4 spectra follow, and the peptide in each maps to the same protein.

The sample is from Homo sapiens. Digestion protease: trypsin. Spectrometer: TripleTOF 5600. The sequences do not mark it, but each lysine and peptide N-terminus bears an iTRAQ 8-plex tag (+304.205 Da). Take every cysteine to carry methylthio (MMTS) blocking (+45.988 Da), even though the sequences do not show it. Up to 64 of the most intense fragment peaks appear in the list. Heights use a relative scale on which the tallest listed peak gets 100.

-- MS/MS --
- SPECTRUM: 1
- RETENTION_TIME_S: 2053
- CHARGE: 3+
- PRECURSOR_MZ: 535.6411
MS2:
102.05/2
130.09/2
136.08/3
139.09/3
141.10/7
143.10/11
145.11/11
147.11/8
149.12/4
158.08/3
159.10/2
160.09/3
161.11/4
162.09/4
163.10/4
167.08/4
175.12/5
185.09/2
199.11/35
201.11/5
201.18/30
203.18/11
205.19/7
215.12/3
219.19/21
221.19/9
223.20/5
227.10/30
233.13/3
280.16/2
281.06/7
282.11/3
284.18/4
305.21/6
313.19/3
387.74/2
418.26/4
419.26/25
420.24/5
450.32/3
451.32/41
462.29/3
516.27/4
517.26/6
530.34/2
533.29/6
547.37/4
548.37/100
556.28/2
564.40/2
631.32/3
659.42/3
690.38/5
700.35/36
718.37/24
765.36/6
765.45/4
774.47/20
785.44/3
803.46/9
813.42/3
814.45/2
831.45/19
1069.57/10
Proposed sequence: NDPSLPEPK
Estimated confidence: confident
Also possible: nothing close
Annotation: y_1 +K = 451.32, y_2 +P = 548.37, y_4 +PE = 774.47, y_4²⁺ = 387.74, b_1 +N = 419.26, b_3 +DP = 631.32, b_4 +S = 718.37, b_5 +L = 831.45, y_3-H2O = 659.42, b_2-H2O = 516.27, b_2-NH3 = 517.26, b_4-H2O = 700.35, b_5-H2O = 813.42, a_5 = 803.46, internal-PS-H2O = 167.08, internal-PS = 185.09, internal-PE-CO = 199.11, internal-PE = 227.10, E immonium = 102.05

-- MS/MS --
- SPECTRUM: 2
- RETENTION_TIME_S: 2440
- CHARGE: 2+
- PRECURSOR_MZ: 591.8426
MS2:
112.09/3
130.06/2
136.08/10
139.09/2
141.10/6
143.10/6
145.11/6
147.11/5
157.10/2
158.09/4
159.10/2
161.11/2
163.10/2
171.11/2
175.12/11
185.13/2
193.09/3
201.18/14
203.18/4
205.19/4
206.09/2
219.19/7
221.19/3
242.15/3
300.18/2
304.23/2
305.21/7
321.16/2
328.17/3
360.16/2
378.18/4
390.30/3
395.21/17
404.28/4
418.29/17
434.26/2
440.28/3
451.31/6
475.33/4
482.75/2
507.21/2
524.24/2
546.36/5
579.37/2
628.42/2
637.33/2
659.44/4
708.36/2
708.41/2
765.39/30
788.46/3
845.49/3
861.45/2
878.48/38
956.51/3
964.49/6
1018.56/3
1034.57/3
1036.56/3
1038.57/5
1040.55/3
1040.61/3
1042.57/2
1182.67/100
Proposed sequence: IGALEGYR
Estimated confidence: confident
Also possible: nothing close
Annotation: y_1 +R = 175.12, y_3 +GY = 395.21, y_4 +E = 524.24, y_5 +L = 637.33, y_6 +A = 708.36, y_7 +G = 765.39, b_1 +I = 418.29, b_2 +G = 475.33, b_3 +A = 546.36, b_4 +L = 659.44, b_6 +EG = 845.49, y_1-NH3 = 158.09, y_2-NH3 = 321.16, y_3-NH3 = 378.18, a_1 = 390.30, p = 1182.67, R-NH3 immonium = 112.09, Y immonium = 136.08, intact tag = 305.21

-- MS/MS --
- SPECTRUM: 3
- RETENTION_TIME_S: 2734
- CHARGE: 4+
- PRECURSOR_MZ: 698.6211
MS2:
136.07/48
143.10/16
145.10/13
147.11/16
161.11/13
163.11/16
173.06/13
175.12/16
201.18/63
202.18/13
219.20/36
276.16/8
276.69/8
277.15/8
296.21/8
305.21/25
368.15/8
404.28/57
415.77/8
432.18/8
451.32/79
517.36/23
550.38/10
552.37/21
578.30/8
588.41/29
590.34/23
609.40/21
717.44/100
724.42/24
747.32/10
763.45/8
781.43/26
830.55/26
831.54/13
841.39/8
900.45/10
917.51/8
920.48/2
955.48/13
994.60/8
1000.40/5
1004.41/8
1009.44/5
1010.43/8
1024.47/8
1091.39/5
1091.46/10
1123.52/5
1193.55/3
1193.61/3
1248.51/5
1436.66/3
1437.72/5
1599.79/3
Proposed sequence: VLAELYVSDREGSDATGDGTK
Estimated confidence: confident
Also possible: nothing close
Annotation: y_1 +K = 451.32, y_2 +T = 552.37, y_2²⁺ = 276.69, y_3 +G = 609.40, y_4 +D = 724.42, y_5 +G = 781.43, y_9²⁺ = 578.30, b_1 +V = 404.28, b_2 +L = 517.36, b_3 +A = 588.41, b_4 +E = 717.44, b_15²⁺ = 955.48, y_14-H2O²⁺ = 841.39, internal-GD = 173.06, intact tag = 305.21

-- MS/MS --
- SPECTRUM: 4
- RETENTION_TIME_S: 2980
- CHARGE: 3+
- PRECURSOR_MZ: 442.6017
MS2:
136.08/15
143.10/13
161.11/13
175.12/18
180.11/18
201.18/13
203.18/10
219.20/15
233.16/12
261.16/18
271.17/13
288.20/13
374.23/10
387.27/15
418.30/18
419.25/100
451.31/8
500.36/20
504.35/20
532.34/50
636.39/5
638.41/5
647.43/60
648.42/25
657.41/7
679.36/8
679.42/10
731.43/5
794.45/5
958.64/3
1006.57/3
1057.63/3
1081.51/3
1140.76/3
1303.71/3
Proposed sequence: NLM[Oxidation]FLVLR
Estimated confidence: confident
Also possible: nothing close
Annotation: y_1 +R = 175.12, y_2 +L = 288.20, y_3 +V = 387.27, y_4 +L = 500.36, y_5 +F = 647.43, y_6 +M[Oxidation] = 794.45, b_1 +N = 419.25, b_2 +L = 532.34, a_2 = 504.35

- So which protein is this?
  Asparagine--tRNA ligase, cytoplasmic (NARS1, O43776).

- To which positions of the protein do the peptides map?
  VLAELYVSDREGSDATGDGTK (2-22), NDPSLPEPK (105-113), IGALEGYR (117-124), NLMFLVLR (143-150).

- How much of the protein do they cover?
  46 out of 548 residues (8%).